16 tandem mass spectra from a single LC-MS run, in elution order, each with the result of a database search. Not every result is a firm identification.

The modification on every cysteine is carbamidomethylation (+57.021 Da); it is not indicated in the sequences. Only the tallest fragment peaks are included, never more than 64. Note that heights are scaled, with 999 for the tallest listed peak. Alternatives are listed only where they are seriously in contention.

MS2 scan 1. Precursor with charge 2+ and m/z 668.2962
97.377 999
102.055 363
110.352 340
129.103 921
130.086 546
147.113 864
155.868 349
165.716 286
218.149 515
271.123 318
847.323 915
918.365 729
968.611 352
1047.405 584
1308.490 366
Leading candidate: MRGEEEDAEAAK (90%)
Bond coverage: 5 of 11
Peaks accounted for: {"imm(E)": 102.055, "y1-H2O": 129.103, "y1-NH3": 130.086, "y1": 147.113, "y2": 218.149, "b2-NH3": 271.123, "b7": 847.323, "b8": 918.365, "b9": 1047.405}

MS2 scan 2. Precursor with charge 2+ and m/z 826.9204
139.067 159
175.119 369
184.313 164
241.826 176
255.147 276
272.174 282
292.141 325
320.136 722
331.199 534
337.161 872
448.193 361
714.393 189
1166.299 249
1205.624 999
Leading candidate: [-17.0265]-QAHQPQQQQQPVPR (90%)
Bond coverage: 4 of 13
Peaks accounted for: {"y1": 175.119, "y2-NH3": 255.147, "y2": 272.174, "a3": 292.141, "b3": 320.136, "int. AHQ": 337.161, "b4": 448.193, "y10": 1205.624}

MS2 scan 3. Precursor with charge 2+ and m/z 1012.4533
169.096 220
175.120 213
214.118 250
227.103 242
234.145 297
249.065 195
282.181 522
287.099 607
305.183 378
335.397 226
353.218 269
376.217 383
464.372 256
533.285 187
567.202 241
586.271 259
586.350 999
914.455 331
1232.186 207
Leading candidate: GDNVTACSGSGTSEDPLAASK (90%)
Bond coverage: 5 of 20
Peaks accounted for: {"int. NV": 214.118, "y2": 234.145, "int. PLA": 282.181, "b3": 287.099, "y3": 305.183, "int. PLAA": 353.218, "y4": 376.217, "y6": 586.350}

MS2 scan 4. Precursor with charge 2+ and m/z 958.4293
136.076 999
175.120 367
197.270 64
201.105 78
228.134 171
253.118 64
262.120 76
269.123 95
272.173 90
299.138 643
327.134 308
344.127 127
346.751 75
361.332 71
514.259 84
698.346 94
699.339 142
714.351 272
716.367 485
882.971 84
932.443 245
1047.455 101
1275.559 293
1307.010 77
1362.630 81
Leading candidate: YYLNSPMDSEPTGNTAR (90%)
Bond coverage: 6 of 16
Peaks accounted for: {"imm(Y)": 136.076, "y1": 175.120, "int. LN": 228.134, "a2": 299.138, "b2": 327.134, "int. PMD": 344.127, "y7-NH3": 699.339, "y7": 716.367, "y9": 932.443, "y10": 1047.455, "y12": 1275.559}

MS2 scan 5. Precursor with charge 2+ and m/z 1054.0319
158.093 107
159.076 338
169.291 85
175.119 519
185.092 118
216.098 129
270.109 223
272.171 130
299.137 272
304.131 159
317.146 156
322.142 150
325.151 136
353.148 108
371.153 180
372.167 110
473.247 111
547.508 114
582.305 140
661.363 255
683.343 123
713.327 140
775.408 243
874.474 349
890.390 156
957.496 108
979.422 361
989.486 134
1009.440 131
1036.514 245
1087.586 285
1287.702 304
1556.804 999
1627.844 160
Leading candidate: SAGTYAPGDTVNVVNGQSTLR (99%)
Bond coverage: 11 of 20
Peaks accounted for: {"y1-NH3": 158.093, "b2": 159.076, "y1": 175.119, "b3": 216.098, "int. PGD": 270.109, "b4-H2O": 299.137, "int. GTY-H2O": 304.131, "b4": 317.146, "int. GTY": 322.142, "y6": 661.363, "y7": 775.408, "y8": 874.474, "y10": 1087.586, "y12": 1287.702, "y15": 1556.804, "y16": 1627.844}

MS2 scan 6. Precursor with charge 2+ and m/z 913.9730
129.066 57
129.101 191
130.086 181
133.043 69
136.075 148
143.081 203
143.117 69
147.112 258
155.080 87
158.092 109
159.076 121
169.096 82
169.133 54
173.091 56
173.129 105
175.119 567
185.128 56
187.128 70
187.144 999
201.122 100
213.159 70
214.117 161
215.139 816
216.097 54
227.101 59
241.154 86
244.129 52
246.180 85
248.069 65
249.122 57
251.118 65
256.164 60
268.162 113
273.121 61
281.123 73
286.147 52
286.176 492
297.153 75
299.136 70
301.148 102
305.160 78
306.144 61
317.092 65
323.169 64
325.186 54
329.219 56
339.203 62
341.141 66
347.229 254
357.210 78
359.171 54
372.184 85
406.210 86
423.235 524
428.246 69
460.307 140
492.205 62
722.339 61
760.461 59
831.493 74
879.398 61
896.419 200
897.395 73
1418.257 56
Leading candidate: TLAAASSCSFASNVITVK (99%)
Bond coverage: 10 of 17
Peaks accounted for: {"y1-H2O": 129.101, "y1-NH3": 130.086, "imm(C(cam))": 133.043, "int. AA": 143.081, "y1": 147.112, "int. AS": 159.076, "int. TV-CO": 173.129, "int. LA": 185.128, "a2": 187.144, "int. TV": 201.122, "int. VI": 213.159, "int. NV": 214.117, "b2": 215.139, "y2": 246.180, "int. SC": 248.069, "int. LAA": 256.164, "b3-H2O": 268.162, "int. ASN": 273.121, "b3": 286.176, "int. SNV": 301.148, "int. SFA": 306.144, "y3-H2O": 329.219, "b4-H2O": 339.203, "y3": 347.229, "b4": 357.210, "int. ASNV": 372.184, "b5": 428.246, "y4": 460.307, "y7": 760.461, "y8": 831.493}

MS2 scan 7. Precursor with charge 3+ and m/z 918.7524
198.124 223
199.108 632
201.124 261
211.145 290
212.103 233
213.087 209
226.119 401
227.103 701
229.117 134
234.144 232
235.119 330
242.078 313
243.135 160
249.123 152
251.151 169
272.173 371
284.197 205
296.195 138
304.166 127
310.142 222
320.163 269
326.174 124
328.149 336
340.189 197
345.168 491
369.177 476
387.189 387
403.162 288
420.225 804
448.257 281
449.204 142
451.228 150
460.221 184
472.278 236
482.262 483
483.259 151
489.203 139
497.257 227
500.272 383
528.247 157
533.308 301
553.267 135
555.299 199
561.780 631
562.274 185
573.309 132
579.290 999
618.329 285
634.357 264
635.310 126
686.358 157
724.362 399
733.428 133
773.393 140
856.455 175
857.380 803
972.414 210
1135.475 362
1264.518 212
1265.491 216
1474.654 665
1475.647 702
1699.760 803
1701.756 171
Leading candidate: GSDPETFALHPQPLEYDYDQFER (90%)
Bond coverage: 9 of 22
Peaks accounted for: {"y3^2+": 226.119, "b3-H2O": 242.078, "y2": 304.166, "int. PET-H2O": 310.142, "int. TFA": 320.163, "int. PET": 328.149, "int. PLE": 340.189, "int. ETFA": 449.204, "y3": 451.228, "b10^2+": 528.247, "y4": 579.290, "y6": 857.380, "y7": 972.414, "y8": 1135.475, "y9": 1264.518, "y11": 1474.654, "y11 iso1": 1475.647, "y13": 1699.760}

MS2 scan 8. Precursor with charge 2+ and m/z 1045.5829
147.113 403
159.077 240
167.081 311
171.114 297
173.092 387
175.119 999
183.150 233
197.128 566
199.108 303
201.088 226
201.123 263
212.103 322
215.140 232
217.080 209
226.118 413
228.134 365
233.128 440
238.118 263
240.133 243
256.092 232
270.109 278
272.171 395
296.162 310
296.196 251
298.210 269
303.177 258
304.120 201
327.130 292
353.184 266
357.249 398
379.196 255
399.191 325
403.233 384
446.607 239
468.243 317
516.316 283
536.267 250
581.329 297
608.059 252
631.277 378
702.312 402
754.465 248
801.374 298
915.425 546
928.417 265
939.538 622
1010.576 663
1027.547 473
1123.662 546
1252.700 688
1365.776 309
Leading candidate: SAVPPTTALELAGQGPVVVGAR (90%)
Bond coverage: 9 of 21
Peaks accounted for: {"b2": 159.077, "y1": 175.119, "int. VGA": 228.134, "b3-H2O": 240.133, "int. PPT": 296.162, "int. PVV": 296.196, "int. VVV": 298.210, "y3": 303.177, "int. PPTTA": 468.243, "int. PPTTAL": 581.329, "y8": 754.465, "y10": 939.538, "y11": 1010.576, "y12": 1123.662, "y13": 1252.700, "y14": 1365.776}

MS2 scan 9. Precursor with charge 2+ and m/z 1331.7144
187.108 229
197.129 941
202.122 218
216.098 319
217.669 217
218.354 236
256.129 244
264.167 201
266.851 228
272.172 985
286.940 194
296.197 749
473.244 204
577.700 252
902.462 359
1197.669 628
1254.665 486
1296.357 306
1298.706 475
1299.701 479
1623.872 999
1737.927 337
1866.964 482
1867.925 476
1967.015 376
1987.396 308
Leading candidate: SVSQPVVVENPLDTPVVLAASSSNPR (90%)
Bond coverage: 9 of 25
Peaks accounted for: {"b2": 187.108, "int. PV": 197.129, "int. SQ": 216.098, "b3-H2O": 256.129, "y2": 272.172, "int. PVV": 296.197, "y4": 473.244, "y9": 902.462, "y12": 1197.669, "y13": 1298.706, "y13 iso1": 1299.701, "y16": 1623.872, "y17": 1737.927, "y18": 1866.964}

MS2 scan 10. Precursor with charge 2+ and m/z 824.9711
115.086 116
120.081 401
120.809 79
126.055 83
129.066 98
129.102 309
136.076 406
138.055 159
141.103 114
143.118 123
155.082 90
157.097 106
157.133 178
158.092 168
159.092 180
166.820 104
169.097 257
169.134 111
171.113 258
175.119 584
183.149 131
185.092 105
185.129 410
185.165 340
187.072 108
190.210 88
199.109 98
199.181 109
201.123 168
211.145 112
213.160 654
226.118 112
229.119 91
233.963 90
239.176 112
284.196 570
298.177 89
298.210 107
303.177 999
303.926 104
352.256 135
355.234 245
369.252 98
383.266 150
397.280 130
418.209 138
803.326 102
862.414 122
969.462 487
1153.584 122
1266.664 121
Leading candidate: LVAVLALPELPDDQR (99%)
Bond coverage: 8 of 14
Peaks accounted for: {"int. VA-CO": 143.118, "int. LA-CO": 157.133, "y1-NH3": 158.092, "int. VA": 171.113, "y1": 175.119, "int. LP-CO": 183.149, "int. LA": 185.129, "a2": 185.165, "int. LP": 211.145, "b2": 213.160, "b3": 284.196, "int. LAL": 298.210, "y2": 303.177, "int. AVLA": 355.234, "b4": 383.266, "int. VLAL": 397.280, "y3": 418.209, "y8": 969.462, "y10": 1153.584, "y11": 1266.664}

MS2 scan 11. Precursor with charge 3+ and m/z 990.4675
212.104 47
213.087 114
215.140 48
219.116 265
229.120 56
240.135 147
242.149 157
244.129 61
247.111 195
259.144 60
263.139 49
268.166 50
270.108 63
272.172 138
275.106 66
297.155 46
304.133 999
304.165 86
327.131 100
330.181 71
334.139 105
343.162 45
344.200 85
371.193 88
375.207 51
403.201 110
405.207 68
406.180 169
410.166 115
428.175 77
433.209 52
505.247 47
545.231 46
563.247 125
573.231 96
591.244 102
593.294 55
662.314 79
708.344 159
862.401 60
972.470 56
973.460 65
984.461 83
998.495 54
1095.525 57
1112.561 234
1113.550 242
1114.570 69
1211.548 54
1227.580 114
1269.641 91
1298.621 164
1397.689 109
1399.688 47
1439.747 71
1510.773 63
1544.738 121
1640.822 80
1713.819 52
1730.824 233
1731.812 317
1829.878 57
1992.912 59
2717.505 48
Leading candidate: GVM[+15.9949]VFPDGGTYVGEFVADKFEGQGQYR (90%)
Bond coverage: 12 of 26
Peaks accounted for: {"b3-CH4SO": 240.135, "int. PDG": 270.108, "b3": 304.133, "int. PDGG": 327.131, "int. GEF": 334.139, "int. VFP": 344.200, "a4": 375.207, "b4": 403.201, "int. VGEF": 433.209, "int. PDGGTY": 591.244, "y6": 708.344, "y8": 984.461, "y9-NH3": 1095.525, "y9": 1112.561, "y10": 1227.580, "y11": 1298.621, "y12": 1397.689, "y13": 1544.738, "y15-NH3": 1713.819, "y15": 1730.824, "y16": 1829.878, "y17": 1992.912}

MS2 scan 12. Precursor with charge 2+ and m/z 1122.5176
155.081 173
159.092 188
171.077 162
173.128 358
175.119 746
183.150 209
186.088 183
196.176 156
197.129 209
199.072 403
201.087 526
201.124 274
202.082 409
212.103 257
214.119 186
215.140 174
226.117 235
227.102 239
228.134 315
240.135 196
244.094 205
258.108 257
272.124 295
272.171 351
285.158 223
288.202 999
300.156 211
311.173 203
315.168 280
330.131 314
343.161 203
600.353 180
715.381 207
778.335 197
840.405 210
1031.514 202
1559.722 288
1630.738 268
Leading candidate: AEEAAAAAGEAAAEAEEAVEDLR (90%)
Bond coverage: 7 of 22
Peaks accounted for: {"y1": 175.119, "b2": 201.087, "int. AAA": 214.119, "int. AGE": 258.108, "int. EAA": 272.124, "int. AAAA": 285.158, "y2": 288.202, "int. EAV": 300.156, "b3": 330.131, "int. EAAA": 343.161, "y9": 1031.514, "y15": 1559.722, "y16": 1630.738}

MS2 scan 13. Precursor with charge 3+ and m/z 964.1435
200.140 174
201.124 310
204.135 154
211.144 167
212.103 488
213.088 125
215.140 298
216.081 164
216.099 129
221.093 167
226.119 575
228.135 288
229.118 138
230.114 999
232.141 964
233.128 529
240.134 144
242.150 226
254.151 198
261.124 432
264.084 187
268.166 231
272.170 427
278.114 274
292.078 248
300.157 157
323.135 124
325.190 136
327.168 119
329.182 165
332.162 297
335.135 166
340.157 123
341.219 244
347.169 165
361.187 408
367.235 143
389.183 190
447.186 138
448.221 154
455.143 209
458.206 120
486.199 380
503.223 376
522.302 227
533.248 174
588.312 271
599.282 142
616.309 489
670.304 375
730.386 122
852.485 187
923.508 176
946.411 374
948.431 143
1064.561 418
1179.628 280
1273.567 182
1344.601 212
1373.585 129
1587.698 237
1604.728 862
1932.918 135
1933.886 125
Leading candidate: TQPAGYNIITGAVPYANNVFEHWDGR (90%)
Bond coverage: 11 of 25
Peaks accounted for: {"b2-H2O": 212.103, "b2-NH3": 213.088, "int. PAG": 226.119, "int. GAV": 228.135, "b2": 230.114, "y2": 232.141, "int. AVP": 268.166, "int. GAVP": 325.190, "b3": 327.168, "int. TGAV": 329.182, "int. PYA": 332.162, "int. GYN": 335.135, "int. NII": 341.219, "y3": 347.169, "int. NVF": 361.187, "int. PAGY": 389.183, "int. GYNI": 448.221, "int. PAGYN": 503.223, "y4": 533.248, "int. PAGYNI": 616.309, "y5": 670.304, "y7": 946.411, "y10": 1273.567, "y11": 1344.601, "y13-NH3": 1587.698, "y13": 1604.728, "y17": 1932.918}

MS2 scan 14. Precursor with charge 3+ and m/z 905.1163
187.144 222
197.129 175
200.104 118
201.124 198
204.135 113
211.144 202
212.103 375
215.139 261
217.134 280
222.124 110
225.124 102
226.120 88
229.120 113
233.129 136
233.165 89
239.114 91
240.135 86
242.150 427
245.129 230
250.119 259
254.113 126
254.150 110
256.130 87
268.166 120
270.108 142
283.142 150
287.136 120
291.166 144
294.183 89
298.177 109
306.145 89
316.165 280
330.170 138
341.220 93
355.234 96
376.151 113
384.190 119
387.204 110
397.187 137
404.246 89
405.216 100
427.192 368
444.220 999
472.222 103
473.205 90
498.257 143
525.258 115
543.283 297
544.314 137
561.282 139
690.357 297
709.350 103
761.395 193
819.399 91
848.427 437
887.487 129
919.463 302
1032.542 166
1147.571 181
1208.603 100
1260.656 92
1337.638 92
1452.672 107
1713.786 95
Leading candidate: SSPFAACTASGTTLTLDLASAFVPGDR (90%)
Bond coverage: 9 of 26
Peaks accounted for: {"b3-H2O": 254.113, "int. VPG": 254.150, "int. PGD": 270.108, "int. SAF": 306.145, "int. PFA": 316.165, "int. PFAA": 387.204, "int. SAFV": 405.216, "y4-NH3": 427.192, "y4": 444.220, "b5-H2O": 472.222, "y5": 543.283, "y6": 690.357, "y7": 761.395, "y8": 848.427, "y9": 919.463, "y10": 1032.542, "y11": 1147.571, "y12": 1260.656}

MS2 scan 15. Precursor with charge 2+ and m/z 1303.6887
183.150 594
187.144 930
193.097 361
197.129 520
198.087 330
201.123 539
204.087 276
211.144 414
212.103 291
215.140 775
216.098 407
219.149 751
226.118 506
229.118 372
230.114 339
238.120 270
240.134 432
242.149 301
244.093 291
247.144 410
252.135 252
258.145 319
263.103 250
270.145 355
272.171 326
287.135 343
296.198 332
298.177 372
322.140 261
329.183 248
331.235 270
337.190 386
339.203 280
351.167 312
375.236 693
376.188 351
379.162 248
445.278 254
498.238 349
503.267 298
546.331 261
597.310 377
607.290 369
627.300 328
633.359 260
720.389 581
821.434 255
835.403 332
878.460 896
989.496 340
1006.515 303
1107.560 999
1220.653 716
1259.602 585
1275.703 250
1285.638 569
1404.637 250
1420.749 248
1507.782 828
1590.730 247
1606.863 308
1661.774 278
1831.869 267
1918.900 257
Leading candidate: FVGTGYFDLVSTVITQGTSSTNALK (90%)
Bond coverage: 14 of 24
Peaks accounted for: {"int. GTG-H2O": 198.087, "int. GTG": 216.098, "a2": 219.149, "int. VGT-H2O": 240.134, "b2": 247.144, "int. VGT": 258.145, "int. TQG": 287.135, "int. TGY": 322.140, "y3": 331.235, "int. FDL": 376.188, "int. GTGY": 379.162, "y4": 445.278, "y5": 546.331, "b6-H2O": 607.290, "y6": 633.359, "y7": 720.389, "y8": 821.434, "y9": 878.460, "y10-NH3": 989.496, "y10": 1006.515, "y11": 1107.560, "y12": 1220.653, "y14": 1420.749, "y15": 1507.782, "y16": 1606.863}

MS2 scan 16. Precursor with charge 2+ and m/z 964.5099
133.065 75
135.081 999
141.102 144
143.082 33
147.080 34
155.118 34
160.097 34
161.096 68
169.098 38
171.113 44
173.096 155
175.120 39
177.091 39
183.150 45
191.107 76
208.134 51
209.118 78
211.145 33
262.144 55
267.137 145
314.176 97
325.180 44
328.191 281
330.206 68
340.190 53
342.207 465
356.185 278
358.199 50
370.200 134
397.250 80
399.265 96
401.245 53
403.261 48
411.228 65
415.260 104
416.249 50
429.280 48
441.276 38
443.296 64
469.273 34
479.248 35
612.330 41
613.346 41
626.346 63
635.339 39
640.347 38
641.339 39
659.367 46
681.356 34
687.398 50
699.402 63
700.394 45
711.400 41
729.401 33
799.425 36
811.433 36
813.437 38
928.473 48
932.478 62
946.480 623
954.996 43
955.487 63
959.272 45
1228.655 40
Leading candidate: LLDDITGSGEKAGGRPWR (60%)
Peaks accounted for: {"y1": 175.120, "b3": 342.207, "y7": 799.425, "parent-H2O^2+": 955.487}

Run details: Taxon: Chlamydomonas reinhardtii. Protease for the digest: trypsin. MS/MS on Q Exactive HF, fragmentation by HCD.